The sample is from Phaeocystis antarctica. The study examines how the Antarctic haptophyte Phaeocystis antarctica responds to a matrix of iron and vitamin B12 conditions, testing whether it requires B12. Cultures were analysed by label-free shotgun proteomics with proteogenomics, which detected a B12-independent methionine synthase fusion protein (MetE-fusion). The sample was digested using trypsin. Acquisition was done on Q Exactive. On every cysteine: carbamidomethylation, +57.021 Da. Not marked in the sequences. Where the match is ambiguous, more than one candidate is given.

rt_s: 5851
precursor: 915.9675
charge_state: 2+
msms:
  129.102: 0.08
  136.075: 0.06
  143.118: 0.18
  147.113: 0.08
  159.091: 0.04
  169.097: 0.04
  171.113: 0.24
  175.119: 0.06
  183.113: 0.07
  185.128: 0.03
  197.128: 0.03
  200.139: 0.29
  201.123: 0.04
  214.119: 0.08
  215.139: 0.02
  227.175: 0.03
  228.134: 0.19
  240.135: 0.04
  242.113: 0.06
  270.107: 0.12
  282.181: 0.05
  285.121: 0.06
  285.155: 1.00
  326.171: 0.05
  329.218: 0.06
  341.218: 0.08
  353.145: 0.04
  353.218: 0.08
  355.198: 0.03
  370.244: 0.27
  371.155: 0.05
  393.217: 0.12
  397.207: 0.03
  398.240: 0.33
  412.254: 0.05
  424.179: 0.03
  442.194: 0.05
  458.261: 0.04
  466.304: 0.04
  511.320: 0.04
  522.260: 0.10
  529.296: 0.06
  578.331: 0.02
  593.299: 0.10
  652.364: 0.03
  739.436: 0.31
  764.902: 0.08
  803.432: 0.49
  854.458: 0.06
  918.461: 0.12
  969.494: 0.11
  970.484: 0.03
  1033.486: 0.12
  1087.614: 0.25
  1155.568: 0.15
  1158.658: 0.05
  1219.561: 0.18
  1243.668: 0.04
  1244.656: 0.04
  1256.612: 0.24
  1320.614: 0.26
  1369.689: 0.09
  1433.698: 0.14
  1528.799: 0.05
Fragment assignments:
  200.14 y2-H2O
  1087.61 y11
  764.90 y16^2
  129.10 y1-H2O
  147.11 y1
  285.12 b4-H2O
  1528.80 y16
  1158.66 y12
  201.12 y2-NH3
  578.33 y6
Match: AGSSPGDTAPVEALAAAFAK (good)
PTMs: none | Monoisotopic mass: 1829.9159 Da | Mass error: +2.5 ppm | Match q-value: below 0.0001 | Residues whose order the peaks leave open: A1-S4, P5-T8, P10-L14, A15-A19